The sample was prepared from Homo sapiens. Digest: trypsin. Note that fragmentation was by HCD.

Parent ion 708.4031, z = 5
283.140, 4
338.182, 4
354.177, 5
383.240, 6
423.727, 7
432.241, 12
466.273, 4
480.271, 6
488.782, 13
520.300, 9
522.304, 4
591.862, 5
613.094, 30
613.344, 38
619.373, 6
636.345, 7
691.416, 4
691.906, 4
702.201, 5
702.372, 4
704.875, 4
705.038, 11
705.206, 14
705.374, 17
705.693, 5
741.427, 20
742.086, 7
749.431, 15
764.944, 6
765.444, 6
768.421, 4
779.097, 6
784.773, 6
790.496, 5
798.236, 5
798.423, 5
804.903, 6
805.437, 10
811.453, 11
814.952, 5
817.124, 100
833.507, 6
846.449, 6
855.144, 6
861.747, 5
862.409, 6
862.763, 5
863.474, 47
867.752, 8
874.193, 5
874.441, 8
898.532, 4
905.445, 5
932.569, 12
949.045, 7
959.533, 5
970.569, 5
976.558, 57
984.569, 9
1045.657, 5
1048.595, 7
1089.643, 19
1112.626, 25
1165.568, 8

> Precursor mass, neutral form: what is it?
Subtract 1.00728 from the m/z and multiply the result by 5: 3536.979 Da.

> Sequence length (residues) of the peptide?
Length: 32 residues.

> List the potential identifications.
* TVHLANLNLLPQGAQATSELRQVLTKPQQQIK [0.99]

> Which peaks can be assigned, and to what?
y6	741.427
y8	970.569
y10++	591.862
y15++	898.532
y16++	949.045
y17++	984.569
y18++	1048.595
y20++	1112.626
y20+++	742.086
y21+++	784.773
y22+++	817.124
b3	338.182
b5	522.304
b6	636.345
b7	749.431
b8	863.474
b8++	432.241
b9	976.558
b9++	488.782
b10	1089.643
b8-NH3	846.449
b8-NH3++	423.727
b9-NH3	959.533
b9-NH3++	480.271
int(PQG)	283.140
int(PQQ)	354.177

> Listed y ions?
y6, y8, y10, y15, y16, y17, y18, y20, y21 and y22.

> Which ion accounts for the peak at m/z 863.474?
That's b8 at m/z 863.474, in other words the first 8 residues (TVHLANLN), charge 1+.

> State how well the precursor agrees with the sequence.
The error is 0.0 ppm, given a calculated m/z of 708.4031.